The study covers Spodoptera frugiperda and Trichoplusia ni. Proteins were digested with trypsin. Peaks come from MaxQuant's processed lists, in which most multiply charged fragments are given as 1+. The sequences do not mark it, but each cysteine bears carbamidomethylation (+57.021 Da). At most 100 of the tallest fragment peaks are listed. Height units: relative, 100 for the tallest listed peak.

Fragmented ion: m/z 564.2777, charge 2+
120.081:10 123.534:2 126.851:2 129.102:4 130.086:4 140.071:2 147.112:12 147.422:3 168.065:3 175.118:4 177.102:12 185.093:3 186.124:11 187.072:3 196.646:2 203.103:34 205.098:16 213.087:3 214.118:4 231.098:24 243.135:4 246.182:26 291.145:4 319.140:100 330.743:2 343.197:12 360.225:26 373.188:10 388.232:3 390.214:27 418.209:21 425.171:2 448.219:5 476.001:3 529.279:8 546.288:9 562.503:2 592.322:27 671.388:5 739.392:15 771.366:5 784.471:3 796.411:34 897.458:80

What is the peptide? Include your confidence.
#1 TETGFGFNVR | 99%

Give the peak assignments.
GFN internal (319.14); y8 (897.46); y7 (796.41); a2 (203.10); y5 (592.32); b2 (231.10); GFNV internal (418.21); y6 (739.39); imm(F) (120.08); y1 (175.12); y3 (388.23); b2-H2O (213.09)

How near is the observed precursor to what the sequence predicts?
Using the theoretical m/z of 564.2776, one obtains an error of +0.1 ppm.